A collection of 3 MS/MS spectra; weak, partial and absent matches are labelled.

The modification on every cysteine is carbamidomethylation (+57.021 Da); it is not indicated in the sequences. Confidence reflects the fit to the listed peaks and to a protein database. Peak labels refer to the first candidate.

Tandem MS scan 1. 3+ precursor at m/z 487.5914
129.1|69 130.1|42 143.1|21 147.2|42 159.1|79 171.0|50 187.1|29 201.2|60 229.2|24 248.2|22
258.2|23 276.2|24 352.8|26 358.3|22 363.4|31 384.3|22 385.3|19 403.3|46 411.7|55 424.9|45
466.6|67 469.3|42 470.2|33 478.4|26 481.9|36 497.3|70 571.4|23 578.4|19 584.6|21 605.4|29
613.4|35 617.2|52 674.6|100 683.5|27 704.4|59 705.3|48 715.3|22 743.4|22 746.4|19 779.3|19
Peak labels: y11(2+) = 674.6, y1-H2O = 129.1, a2 = 201.2, y10(3+) = 411.7, y10(2+) = 617.2, y7(2+) = 424.9, y1 = 147.2, precursor-H2O(3+) = 481.9, b5 = 613.4, y5 = 605.4, b2 = 229.2, y2 = 276.2, y2-H2O = 258.2, y6-H2O(2+) or b9(3+) = 358.3, b10-H2O(2+) = 584.6
Match: LDLRDDKDTIEK
Confidence in the match: 90%
Alternatives: n/a
Mods: none

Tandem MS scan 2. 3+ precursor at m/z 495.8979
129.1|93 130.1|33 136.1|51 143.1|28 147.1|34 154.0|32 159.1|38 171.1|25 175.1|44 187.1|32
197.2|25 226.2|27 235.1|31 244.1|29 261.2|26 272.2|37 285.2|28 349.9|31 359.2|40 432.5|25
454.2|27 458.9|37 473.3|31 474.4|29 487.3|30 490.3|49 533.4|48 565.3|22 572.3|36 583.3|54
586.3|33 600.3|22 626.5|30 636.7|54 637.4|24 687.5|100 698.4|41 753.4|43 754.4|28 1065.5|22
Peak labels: imm(Y) = 136.1, precursor-H2O(3+) = 490.3, y1 = 175.1, y3 = 359.2, b2 = 159.1, y2 = 272.2, y9(2+) = 572.3, a3 = 244.1
Match: ASLAYFCQADSPR
Confidence in the match: 99%
Alternatives: n/a
Mods: only the fixed ones
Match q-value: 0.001

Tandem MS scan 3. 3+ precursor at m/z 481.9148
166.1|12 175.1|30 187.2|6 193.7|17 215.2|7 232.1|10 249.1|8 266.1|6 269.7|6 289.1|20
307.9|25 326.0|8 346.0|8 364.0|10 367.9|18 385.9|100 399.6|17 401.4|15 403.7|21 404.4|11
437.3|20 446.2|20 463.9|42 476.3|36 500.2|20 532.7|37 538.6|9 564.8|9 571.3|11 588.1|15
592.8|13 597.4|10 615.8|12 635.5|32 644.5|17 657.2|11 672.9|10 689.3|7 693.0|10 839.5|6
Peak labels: b3 = 385.9, precursor-H2O(3+) = 476.3, b10(2+) = 635.5, y1 = 175.1, y2(2+) = 166.1
Match: QQEEEAERLRR
Confidence in the match: 50%
Alternatives: SARGTRGGGFGAHGR (10%)
Different peptides fit this precursor.

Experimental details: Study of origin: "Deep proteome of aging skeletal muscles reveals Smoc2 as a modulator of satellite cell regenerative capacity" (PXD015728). Sampled organism(s): Homo sapiens. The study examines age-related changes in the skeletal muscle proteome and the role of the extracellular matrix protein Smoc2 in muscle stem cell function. The protein sample was treated with trypsin for digestion. The mass spectrometer was Orbitrap Fusion Lumos. Fragments were measured at unit resolution, so match them within 0.5 m/z.